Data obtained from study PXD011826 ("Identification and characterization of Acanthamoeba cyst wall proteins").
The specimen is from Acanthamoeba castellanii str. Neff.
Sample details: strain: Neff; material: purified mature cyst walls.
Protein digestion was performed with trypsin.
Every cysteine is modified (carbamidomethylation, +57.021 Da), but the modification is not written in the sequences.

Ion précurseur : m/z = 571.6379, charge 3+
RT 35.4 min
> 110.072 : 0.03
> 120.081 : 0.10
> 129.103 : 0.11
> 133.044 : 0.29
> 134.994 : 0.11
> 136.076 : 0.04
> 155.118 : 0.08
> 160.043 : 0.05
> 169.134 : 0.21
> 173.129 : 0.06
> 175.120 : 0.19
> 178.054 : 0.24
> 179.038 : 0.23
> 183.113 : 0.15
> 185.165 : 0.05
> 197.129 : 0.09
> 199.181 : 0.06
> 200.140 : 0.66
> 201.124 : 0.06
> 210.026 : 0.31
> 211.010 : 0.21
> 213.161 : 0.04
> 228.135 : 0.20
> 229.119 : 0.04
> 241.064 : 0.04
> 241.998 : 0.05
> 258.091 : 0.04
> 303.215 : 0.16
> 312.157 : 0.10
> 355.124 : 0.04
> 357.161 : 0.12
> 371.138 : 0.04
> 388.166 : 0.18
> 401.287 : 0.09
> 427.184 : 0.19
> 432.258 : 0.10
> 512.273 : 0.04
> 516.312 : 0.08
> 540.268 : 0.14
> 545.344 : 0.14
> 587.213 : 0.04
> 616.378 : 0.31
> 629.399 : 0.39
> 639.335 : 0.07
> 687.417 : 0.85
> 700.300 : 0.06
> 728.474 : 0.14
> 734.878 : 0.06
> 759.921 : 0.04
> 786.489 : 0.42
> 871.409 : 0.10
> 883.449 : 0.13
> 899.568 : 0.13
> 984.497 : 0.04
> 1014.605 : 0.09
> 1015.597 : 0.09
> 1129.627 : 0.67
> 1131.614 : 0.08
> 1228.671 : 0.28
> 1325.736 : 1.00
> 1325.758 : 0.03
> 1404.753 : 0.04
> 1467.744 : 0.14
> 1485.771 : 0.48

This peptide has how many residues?
15 residues long.

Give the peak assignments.
133.044 = immonium C(cam); 169.134 = int. PV-CO; 175.120 = y1; 185.165 = int. LV-CO; 197.129 = int. PV; 200.140 = a2; 201.124 = int. DL-CO; 213.161 = int. LV; 228.135 = b2; 229.119 = int. DL; 258.091 = int. CP; 303.215 = y2; 312.157 = int. PVD; 357.161 = int. CPV; 371.138 = b3-NH3; 388.166 = b3; 427.184 = int. PVDD; 432.258 = y3; 540.268 = int. PVDDL; 545.344 = y4; 616.378 = y5; 639.335 = int. PVDDLV; 687.417 = y6; 734.878 = y13-NH3 2+; 786.489 = y7; 899.568 = y8; 1014.605 = y9; 1129.627 = y10; 1325.736 = y12; 1485.771 = y13

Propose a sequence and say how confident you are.
NLCPVDDLVAAIEKR
Probability: 99%
Competing matches: n/a

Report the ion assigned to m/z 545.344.
m/z 545.344 is due to y4, that is, the last 4 residues (IEKR), charge 1+.

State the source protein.
Clathrin heavy chain (ACA1_167070, L8H0U7), residues 837 to 851.